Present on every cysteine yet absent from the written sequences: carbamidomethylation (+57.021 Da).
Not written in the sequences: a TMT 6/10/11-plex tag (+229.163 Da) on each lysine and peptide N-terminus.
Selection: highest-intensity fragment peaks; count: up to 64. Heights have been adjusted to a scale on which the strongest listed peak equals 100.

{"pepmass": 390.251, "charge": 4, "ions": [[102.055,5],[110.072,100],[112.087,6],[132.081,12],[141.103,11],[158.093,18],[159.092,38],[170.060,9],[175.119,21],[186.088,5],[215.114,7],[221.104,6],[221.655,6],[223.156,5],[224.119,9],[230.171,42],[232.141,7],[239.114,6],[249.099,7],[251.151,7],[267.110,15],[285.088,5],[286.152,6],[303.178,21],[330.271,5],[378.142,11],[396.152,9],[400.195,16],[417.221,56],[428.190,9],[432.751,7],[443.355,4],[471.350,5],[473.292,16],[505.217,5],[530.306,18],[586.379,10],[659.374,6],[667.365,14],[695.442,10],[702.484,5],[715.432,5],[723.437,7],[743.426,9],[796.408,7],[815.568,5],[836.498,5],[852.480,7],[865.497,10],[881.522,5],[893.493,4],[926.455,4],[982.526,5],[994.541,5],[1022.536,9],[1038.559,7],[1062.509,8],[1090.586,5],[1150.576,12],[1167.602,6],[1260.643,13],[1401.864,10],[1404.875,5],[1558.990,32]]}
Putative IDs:
* RVEELVAKR, probability 90%
Calculated mass: 1556.9768 Da | Intensity explained: 16% | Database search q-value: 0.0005 | From protein: Arginine and glutamate-rich protein 1 (ARGLU1, Q9NWB6) | Residues: 133-141 | Protein's organism: Homo sapiens | Neutral mass: 1556.975 Da
Fragment annotation: 102.06 -> imm E; 112.09 -> imm R-17; 158.09 -> y1-17; 175.12 -> y1; 230.17 -> tag ion; 586.38 -> a3; 702.48 -> y4; 715.43 -> a4; 743.43 -> b4; 815.57 -> y5

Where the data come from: This sample is of Homo sapiens origin. Proteins were digested with trypsin. Instrument of acquisition: Q Exactive HF-X. Note that fragments of known charge are reported as if singly charged.